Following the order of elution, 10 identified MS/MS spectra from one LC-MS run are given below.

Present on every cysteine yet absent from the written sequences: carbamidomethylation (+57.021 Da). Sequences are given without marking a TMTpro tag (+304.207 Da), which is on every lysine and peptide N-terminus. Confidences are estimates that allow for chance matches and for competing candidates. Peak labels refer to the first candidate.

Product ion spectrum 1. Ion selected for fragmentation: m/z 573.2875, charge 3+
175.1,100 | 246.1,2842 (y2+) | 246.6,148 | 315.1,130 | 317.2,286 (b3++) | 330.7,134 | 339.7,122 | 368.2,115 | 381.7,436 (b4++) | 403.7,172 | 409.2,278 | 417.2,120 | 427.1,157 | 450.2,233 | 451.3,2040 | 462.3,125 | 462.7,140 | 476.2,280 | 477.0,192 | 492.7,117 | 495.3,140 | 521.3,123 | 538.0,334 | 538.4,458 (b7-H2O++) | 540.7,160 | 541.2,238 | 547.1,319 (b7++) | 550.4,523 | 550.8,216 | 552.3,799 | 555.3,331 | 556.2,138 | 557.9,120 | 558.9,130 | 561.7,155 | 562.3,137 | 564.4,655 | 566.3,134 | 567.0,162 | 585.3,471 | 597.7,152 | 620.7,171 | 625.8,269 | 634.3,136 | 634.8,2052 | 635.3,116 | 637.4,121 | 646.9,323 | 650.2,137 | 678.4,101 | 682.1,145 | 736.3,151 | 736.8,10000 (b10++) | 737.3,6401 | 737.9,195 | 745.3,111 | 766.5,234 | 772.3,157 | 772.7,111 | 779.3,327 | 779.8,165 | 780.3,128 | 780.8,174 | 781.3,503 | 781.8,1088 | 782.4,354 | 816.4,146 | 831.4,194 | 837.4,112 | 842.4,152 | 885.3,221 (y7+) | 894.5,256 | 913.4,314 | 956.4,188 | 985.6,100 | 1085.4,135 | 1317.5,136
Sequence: GRDEAPYTYDAR, 99%
PTMs: only the fixed ones
From protein: Phytase-like domain-containing protein (KY5_0552, A0A291Q1F8)
Organism: Streptomyces formicae
Observed mass: 1716.841 Da
Residues whose order the peaks leave open: G1-D3, P6-Y7, T8-D10, A11-R12

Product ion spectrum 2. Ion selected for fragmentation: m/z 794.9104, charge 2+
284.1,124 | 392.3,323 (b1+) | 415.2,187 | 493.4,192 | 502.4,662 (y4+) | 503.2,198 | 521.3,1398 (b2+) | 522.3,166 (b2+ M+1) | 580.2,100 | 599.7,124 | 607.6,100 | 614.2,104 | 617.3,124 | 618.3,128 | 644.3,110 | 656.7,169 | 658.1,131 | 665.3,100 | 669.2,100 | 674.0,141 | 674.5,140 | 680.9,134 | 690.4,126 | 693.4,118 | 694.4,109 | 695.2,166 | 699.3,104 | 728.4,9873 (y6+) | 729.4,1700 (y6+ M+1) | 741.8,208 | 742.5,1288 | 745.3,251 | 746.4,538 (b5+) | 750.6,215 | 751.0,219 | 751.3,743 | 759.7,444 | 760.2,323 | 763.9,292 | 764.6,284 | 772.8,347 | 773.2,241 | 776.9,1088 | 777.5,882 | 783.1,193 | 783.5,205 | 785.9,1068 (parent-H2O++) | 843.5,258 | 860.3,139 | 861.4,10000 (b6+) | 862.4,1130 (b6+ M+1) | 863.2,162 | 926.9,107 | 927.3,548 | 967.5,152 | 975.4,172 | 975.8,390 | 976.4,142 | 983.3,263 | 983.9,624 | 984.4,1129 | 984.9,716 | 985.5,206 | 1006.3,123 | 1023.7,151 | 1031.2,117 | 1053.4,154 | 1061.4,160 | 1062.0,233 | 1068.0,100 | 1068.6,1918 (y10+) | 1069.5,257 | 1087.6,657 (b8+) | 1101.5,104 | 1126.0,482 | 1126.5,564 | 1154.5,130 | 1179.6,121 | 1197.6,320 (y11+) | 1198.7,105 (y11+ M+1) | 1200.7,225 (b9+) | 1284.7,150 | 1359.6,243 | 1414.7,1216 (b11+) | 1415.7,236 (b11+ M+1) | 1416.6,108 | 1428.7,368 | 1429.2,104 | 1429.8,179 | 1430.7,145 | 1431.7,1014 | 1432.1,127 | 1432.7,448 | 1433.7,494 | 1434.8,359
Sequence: SEPGADPEIVDR, 99%
PTMs: only the fixed ones
From protein: Na+/H+ antiporter (KY5_2049c, A0A291Q6F9)
Organism: Streptomyces formicae
Observed mass: 1587.806 Da
Residues whose order the peaks leave open: P3-A5, P7-E8, V10-D11

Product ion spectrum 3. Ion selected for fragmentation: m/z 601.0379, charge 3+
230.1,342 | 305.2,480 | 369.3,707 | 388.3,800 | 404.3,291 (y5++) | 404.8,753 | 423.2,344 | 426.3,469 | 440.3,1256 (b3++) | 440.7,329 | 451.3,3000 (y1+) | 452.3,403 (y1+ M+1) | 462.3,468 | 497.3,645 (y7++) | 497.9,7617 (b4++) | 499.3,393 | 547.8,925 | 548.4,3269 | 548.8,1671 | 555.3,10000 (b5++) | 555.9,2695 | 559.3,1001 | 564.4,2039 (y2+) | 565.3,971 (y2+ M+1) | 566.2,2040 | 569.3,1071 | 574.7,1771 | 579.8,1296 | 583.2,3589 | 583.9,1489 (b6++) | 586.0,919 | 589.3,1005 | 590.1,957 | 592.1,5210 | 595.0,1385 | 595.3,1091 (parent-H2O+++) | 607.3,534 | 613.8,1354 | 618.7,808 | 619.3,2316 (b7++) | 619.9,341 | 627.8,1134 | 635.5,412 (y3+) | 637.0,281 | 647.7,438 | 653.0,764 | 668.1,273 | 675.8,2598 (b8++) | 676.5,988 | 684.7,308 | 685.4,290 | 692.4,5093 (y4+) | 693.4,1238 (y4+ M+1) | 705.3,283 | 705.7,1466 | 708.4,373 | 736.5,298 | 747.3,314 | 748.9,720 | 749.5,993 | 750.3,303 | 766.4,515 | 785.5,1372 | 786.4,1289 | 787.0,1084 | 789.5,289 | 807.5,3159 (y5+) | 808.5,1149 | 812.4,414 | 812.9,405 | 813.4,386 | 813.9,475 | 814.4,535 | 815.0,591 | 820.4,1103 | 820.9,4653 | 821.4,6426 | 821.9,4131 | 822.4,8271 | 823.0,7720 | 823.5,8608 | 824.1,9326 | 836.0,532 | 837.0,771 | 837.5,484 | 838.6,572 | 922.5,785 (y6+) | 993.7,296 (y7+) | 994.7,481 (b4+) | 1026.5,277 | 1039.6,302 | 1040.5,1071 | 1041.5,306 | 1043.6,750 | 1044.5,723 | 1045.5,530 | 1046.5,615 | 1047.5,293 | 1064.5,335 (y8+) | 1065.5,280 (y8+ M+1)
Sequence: KAADDGALK, 99%
PTMs: only the fixed ones
From protein: NAD-dependent glyceraldehyde-3-phosphate dehydrogenase (KY5_1871c, A0A291Q5A1)
Organism: Streptomyces formicae
Observed mass: 1800.092 Da
Residues whose order the peaks leave open: none

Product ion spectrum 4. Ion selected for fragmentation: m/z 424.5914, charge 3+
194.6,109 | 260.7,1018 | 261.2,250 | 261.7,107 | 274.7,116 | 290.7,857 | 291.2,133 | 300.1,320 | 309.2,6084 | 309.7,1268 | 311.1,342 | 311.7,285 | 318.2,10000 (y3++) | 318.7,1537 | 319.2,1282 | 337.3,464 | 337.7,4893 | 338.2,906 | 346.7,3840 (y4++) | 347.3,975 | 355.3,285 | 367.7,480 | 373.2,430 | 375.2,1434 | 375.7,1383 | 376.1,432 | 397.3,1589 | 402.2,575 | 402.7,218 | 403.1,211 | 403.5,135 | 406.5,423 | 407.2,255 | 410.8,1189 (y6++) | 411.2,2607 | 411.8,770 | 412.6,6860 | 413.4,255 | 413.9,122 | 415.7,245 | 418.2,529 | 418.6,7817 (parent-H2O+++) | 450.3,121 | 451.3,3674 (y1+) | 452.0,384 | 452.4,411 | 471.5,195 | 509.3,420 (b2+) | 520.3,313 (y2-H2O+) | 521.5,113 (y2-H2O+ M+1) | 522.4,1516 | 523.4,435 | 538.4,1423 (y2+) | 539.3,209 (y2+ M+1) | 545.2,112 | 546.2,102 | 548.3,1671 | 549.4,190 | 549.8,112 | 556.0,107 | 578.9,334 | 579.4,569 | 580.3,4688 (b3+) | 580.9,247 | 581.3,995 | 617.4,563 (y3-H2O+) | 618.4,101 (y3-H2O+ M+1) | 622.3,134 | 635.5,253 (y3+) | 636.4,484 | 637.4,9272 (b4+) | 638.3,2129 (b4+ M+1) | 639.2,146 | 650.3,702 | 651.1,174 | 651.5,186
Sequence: FGAGPSK, 99%
PTMs: only the fixed ones
From protein: Phosphoserine aminotransferase (serC, A0A291QAX7)
Organism: Streptomyces formicae
Observed mass: 1270.752 Da
Residues whose order the peaks leave open: none

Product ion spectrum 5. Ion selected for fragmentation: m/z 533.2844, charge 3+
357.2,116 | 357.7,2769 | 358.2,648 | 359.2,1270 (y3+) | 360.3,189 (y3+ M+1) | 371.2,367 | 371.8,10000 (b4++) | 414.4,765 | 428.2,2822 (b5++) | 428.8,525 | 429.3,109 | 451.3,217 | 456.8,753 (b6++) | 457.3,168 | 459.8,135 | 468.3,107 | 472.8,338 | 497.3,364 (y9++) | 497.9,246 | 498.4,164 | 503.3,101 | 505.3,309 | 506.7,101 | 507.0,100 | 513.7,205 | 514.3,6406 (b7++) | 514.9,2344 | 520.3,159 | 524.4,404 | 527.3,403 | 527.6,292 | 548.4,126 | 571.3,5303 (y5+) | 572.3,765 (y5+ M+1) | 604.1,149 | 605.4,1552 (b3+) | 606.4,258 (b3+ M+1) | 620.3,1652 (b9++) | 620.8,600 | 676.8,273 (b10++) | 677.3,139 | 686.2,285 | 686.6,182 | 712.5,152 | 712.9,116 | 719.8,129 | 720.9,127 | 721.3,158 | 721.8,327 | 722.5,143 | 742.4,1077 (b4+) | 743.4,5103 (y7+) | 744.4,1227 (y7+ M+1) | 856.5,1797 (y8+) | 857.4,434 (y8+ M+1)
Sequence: GWGHIGDPDIAR, 99%
PTMs: only the fixed ones
From protein: Putative secreted protein (KY5_7005c, A0A291QKN4)
Organism: Streptomyces formicae
Observed mass: 1596.831 Da
Residues whose order the peaks leave open: G1-G3, P8-D9, A11-R12

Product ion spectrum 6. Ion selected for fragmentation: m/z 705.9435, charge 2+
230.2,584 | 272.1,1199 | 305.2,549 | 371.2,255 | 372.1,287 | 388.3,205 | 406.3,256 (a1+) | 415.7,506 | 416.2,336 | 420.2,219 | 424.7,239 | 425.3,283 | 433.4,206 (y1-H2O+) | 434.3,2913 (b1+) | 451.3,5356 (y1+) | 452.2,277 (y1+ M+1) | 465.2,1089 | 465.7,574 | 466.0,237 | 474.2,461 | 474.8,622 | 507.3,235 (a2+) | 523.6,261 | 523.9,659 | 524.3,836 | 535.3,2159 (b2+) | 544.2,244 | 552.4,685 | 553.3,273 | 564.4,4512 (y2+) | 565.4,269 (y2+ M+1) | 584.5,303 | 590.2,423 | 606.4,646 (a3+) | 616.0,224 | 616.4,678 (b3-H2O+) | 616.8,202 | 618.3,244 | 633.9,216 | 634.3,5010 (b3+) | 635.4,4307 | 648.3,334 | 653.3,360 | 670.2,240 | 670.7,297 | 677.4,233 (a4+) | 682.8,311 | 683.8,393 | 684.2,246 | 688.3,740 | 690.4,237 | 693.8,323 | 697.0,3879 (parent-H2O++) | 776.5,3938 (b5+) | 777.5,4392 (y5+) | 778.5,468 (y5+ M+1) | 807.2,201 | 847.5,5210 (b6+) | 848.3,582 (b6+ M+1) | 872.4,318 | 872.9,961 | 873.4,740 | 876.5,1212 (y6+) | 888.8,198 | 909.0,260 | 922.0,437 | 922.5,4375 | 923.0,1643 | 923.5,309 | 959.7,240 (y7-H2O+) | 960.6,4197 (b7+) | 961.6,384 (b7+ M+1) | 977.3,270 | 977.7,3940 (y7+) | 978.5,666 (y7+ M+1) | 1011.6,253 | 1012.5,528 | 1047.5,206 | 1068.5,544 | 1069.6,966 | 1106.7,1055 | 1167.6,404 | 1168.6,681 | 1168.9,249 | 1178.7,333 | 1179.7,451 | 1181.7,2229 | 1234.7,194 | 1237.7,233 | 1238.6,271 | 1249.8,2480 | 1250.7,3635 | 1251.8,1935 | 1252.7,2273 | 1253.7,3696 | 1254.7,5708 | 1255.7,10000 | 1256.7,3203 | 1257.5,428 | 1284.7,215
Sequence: ETVAAALK, 99%
PTMs: only the fixed ones
From protein: 2',3'-cyclic-nucleotide 2'-phosphodiesterase (KY5_1974, A0A291Q5V7)
Organism: Streptomyces formicae
Observed mass: 1409.872 Da
Residues whose order the peaks leave open: none

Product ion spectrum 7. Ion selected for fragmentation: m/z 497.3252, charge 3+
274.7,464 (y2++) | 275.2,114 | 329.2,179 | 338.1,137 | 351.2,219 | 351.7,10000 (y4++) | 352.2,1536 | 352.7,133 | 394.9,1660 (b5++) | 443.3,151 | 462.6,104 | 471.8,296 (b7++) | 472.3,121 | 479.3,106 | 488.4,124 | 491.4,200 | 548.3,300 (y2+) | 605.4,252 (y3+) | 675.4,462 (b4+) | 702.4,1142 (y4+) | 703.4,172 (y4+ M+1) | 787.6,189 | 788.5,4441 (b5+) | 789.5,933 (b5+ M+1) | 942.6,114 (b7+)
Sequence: VVTAIPGPK, 99%
PTMs: only the fixed ones
Observed mass: 1488.954 Da
Residues whose order the peaks leave open: V1-A4, P8-K9

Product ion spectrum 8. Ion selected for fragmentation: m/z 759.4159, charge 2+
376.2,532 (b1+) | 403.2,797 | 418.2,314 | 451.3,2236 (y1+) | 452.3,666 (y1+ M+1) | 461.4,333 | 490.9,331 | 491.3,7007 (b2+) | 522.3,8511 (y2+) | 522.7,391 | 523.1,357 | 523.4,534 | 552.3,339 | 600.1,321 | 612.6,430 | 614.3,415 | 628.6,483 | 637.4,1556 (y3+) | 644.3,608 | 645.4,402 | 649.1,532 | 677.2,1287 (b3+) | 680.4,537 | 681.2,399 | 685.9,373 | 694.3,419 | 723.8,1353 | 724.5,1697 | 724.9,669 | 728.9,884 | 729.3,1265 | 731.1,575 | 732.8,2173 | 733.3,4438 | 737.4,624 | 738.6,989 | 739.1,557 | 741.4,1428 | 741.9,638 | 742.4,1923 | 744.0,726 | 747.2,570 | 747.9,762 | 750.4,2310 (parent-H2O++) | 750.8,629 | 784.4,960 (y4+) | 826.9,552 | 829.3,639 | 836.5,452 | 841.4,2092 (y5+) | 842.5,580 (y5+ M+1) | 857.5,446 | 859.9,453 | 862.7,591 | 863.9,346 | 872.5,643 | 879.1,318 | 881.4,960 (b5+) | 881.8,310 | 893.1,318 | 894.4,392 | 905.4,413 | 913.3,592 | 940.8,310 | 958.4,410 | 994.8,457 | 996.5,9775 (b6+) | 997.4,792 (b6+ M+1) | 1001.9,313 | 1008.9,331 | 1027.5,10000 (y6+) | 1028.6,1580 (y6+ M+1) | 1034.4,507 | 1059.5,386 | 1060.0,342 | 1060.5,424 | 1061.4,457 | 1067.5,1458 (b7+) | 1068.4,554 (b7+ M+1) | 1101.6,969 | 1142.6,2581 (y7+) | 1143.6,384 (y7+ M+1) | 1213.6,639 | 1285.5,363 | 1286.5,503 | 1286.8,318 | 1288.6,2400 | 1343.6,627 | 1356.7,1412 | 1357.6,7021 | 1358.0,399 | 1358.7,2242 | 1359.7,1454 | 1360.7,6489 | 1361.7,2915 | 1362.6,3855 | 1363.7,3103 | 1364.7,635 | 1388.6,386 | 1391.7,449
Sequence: ADWGFDAK, 99%
PTMs: only the fixed ones
From protein: Lipoprotein (KY5_5203c, A0A291QET4)
Organism: Streptomyces formicae
Observed mass: 1516.817 Da
Residues whose order the peaks leave open: none

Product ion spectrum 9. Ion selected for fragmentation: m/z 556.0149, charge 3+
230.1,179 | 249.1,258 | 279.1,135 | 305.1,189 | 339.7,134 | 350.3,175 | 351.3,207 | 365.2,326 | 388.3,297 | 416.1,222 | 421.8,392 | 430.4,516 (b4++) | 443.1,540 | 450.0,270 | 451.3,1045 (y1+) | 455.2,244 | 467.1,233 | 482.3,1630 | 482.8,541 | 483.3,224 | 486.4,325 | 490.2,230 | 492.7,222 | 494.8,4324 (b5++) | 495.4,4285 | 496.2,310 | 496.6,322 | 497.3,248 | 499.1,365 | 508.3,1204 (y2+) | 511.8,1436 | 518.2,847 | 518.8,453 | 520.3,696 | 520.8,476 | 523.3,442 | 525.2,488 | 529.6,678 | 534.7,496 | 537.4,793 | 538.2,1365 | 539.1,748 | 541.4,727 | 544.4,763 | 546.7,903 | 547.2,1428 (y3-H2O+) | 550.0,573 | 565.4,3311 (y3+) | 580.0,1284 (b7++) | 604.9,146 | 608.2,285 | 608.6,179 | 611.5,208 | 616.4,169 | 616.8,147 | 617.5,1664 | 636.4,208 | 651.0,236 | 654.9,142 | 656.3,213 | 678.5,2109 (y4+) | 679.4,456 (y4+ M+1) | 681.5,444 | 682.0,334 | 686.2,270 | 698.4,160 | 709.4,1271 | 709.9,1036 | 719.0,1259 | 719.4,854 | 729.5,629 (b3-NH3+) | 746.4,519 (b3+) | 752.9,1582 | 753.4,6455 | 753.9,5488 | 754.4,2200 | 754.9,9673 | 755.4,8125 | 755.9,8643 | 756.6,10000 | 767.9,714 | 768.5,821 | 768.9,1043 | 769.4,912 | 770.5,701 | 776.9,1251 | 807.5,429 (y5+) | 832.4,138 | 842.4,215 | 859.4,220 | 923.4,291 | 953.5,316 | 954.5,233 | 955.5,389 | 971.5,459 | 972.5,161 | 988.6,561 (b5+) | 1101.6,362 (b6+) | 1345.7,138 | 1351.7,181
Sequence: RVWLELGGK, 90%
PTMs: only the fixed ones
From protein: Aldehyde dehydrogenase (KY5_2591, A0A291Q7D2)
Organism: Streptomyces formicae
Observed mass: 1665.023 Da
Residues whose order the peaks leave open: R1-W3

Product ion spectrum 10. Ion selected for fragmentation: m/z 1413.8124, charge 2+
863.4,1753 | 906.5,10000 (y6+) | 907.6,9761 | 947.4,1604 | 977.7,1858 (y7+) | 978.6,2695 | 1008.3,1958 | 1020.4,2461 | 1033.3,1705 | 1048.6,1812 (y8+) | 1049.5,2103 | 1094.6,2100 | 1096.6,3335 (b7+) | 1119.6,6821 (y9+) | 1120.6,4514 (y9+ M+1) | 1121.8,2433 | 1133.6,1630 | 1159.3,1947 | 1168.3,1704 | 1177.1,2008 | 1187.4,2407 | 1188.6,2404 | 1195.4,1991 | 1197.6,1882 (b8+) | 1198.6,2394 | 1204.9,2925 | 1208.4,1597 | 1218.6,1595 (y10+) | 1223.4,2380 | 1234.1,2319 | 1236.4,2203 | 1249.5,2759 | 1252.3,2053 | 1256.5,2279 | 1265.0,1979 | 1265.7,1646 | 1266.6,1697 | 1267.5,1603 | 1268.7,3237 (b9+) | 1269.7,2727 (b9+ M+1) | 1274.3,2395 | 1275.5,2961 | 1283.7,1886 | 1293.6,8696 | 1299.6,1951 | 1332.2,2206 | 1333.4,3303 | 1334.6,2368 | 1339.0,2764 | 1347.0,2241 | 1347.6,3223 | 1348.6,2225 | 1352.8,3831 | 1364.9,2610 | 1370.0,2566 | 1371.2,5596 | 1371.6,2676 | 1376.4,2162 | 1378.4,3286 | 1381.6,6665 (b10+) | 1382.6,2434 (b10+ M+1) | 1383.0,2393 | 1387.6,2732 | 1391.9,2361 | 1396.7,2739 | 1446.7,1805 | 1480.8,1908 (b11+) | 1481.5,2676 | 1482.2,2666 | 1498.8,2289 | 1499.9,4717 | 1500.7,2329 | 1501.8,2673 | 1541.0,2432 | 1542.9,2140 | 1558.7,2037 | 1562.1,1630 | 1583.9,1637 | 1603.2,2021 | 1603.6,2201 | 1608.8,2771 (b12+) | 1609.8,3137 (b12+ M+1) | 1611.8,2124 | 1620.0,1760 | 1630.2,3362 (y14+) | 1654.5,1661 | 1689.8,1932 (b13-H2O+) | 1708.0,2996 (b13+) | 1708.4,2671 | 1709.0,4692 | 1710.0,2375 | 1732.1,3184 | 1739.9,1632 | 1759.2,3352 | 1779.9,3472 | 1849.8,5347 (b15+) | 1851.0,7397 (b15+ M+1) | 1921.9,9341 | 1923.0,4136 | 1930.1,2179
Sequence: SLDYDVVTALVQVAAAPSSIAK, 90%
PTMs: only the fixed ones
From protein: Adenylosuccinate lyase (KY5_0401, A0A291Q115)
Organism: Streptomyces formicae
Observed mass: 2825.610 Da
Residues whose order the peaks leave open: S1-V7, P17-K22

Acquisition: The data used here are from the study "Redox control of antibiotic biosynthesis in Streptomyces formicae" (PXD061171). Derived from Streptomyces formicae. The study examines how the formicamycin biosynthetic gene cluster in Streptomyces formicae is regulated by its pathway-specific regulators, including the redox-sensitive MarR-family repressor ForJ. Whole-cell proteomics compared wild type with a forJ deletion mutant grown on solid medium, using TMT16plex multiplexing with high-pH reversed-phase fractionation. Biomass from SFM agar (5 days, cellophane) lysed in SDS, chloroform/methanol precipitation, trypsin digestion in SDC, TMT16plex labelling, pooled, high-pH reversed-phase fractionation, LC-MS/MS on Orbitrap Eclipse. Sample conditions: material: whole-cell biomass; medium: SFM agar; time: 5 days growth. Proteolysis: trypsin. The mass spectrometer used was Orbitrap Eclipse, with CID as the fragmentation method. Fragment tolerance: 0.5 m/z.